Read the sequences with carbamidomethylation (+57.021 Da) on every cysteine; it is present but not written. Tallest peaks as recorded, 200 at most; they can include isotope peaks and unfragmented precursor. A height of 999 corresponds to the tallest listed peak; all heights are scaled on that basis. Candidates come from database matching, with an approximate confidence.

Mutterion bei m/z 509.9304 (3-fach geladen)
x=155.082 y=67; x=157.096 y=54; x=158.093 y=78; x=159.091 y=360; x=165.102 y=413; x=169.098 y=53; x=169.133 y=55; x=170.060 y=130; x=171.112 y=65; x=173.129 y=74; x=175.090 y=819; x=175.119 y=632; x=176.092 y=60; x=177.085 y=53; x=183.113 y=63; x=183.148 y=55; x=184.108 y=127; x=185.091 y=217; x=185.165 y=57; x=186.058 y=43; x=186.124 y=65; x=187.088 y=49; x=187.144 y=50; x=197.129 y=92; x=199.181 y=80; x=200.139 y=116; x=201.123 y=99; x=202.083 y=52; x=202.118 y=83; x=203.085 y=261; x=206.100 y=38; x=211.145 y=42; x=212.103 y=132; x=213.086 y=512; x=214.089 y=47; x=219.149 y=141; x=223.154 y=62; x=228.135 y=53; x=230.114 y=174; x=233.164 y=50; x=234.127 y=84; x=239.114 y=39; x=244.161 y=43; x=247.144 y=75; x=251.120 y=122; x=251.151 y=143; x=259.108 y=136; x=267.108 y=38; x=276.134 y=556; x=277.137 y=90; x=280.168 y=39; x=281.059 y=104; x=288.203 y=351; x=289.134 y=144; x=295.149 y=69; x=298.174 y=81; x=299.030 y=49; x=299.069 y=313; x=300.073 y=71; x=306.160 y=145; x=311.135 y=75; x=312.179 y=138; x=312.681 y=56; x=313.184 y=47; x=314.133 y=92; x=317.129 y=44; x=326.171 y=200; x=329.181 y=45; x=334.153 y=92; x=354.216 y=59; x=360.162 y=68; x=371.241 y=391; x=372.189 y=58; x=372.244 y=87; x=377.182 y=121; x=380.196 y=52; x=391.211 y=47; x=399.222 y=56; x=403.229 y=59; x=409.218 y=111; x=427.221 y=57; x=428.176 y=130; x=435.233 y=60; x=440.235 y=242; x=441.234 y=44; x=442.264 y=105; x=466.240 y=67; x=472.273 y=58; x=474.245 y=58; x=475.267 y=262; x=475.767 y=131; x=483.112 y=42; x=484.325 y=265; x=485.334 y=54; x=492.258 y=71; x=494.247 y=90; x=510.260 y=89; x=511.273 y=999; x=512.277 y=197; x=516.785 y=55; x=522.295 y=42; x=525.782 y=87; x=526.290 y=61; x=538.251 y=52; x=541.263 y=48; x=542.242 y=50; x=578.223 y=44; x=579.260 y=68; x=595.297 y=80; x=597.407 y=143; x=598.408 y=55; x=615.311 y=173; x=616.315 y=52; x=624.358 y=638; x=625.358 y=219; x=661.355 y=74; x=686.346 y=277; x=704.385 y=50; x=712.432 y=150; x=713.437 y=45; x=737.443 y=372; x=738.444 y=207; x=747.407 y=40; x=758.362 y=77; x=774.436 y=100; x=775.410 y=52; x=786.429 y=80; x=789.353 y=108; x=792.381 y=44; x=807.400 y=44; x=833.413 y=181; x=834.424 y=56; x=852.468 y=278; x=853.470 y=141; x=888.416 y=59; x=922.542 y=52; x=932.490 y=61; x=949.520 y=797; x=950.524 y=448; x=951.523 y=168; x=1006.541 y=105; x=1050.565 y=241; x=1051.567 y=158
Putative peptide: AMFQTPDIIAQHR
Confidence in the match: near certain, 99%
Modified residues: none
Precursor error: +2.0 ppm
Share of listed intensity explained: 37%
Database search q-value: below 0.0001
Protein match: Zinc-type alcohol dehydrogenase-like protein (Rmet_4370, Q1LF41)
Taxon: Cupriavidus metallidurans
Assigned peaks: y1 (175.119); y2 (312.179); y3 (440.235); y5 (624.358); y6 (737.443); y7 (852.468); y8 (949.520); y8++ (475.267); y9 (1050.565); y9++ (525.782); b2 (203.085); b5 (579.260); y1-NH3 (158.093); y2-NH3 (295.149); y4-NH3 (494.247); y8-NH3 (932.490); y9-H2O++ (516.785); a2 (175.090); internal-IAQ (313.184); internal-TPD (314.133); internal-PDI (326.171); internal-FQT (377.182); internal-TPDI (427.221); a2 isotope (176.092); y3 isotope (441.234); y8++ isotope (475.767); y5 isotope (625.358); y6 isotope (738.444); y7 isotope (853.470); y8 isotope (950.524); y8 2nd isotope (951.523); y9 isotope (1051.567)

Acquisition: Species of origin: Cupriavidus metallidurans CH34. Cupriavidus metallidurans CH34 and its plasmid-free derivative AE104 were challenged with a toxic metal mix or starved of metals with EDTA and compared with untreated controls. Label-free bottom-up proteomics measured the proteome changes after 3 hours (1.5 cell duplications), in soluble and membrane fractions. Protease for the digest: trypsin. Note that the data were acquired on Orbitrap Exploris 480 with HCD fragmentation.